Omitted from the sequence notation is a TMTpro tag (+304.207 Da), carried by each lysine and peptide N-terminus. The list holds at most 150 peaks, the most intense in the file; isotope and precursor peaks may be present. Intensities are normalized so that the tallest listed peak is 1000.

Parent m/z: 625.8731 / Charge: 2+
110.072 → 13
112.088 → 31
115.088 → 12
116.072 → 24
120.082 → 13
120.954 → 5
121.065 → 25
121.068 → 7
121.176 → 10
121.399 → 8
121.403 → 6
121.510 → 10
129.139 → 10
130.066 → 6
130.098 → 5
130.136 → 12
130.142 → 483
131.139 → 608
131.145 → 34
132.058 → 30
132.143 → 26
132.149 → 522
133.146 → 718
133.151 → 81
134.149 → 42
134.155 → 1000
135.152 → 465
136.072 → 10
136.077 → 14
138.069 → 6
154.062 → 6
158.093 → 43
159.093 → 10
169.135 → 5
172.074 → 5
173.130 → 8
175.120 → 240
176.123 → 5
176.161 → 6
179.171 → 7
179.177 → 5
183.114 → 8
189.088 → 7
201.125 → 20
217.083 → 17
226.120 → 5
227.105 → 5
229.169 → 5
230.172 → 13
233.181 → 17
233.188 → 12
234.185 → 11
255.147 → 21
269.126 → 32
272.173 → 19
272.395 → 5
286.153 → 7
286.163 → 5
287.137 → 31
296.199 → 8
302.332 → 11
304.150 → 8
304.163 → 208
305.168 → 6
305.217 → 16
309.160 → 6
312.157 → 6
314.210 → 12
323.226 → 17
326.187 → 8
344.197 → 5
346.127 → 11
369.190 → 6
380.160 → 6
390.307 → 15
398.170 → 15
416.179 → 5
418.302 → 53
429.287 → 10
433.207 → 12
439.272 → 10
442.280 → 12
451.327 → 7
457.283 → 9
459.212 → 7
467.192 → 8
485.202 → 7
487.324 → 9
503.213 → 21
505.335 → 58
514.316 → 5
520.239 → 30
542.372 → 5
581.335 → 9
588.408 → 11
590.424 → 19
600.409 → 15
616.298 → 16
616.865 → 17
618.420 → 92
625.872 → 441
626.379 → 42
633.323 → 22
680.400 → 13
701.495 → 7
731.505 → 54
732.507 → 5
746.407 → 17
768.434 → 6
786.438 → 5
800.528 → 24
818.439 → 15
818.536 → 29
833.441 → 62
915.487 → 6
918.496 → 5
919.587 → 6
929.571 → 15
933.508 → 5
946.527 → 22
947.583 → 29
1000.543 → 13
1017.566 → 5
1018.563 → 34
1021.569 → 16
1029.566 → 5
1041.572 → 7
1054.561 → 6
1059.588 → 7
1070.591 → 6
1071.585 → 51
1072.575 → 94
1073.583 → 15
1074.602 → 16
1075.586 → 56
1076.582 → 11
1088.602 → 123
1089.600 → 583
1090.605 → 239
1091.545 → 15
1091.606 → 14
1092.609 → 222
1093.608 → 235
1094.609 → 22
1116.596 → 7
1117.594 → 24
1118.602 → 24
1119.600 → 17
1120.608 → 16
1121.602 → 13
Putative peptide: LSILSEER [0.99]
Modified residues: only the fixed ones
Molecular formula: C48[13C]7H96N12[15N]2O18
Share of listed intensity explained: 69%
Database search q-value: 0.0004
Protein match: Spectrin alpha chain, non-erythrocytic 1 (Sptan1, P16546)
Neutral mass: 1249.732 Da
Fragment assignments:
112.088 → imm. R-17
129.139 → reporter
130.136 → reporter
130.142 → reporter
131.139 → reporter
131.145 → reporter
132.143 → reporter
132.149 → reporter
133.146 → reporter
133.151 → reporter
134.149 → reporter
134.155 → reporter
135.152 → reporter
158.093 → y1-17
175.120 → y1
176.123 → y1 M+1
286.153 → y2-18
287.137 → y2-17
296.199 → int SIL-18
304.163 → y2
305.168 → y2 M+1
305.217 → tag ion
314.210 → int SIL
346.127 → int SEE
390.307 → a1
416.179 → y3-17
418.302 → b1
433.207 → y3
459.212 → int LSEE
487.324 → b2-18
503.213 → y4-17
505.335 → b2
520.239 → y4
590.424 → a3
600.409 → b3-18
616.298 → y5-17
616.865 → prec-18^2+
618.420 → b3
625.872 → prec^2+
626.379 → prec^2+ M+1
633.323 → y5
731.505 → b4
732.507 → b4 M+1
746.407 → y6
800.528 → b5-18
818.536 → b5
833.441 → y7
919.587 → a6
929.571 → b6-18
947.583 → b6

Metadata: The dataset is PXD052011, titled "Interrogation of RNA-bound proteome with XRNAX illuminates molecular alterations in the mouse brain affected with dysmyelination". The sample was sourced from Mus musculus. Experimental condition: material: whole brain. For digestion, trypsin was used. Fragmentation by HCD; spectra measured on Q Exactive HF-X.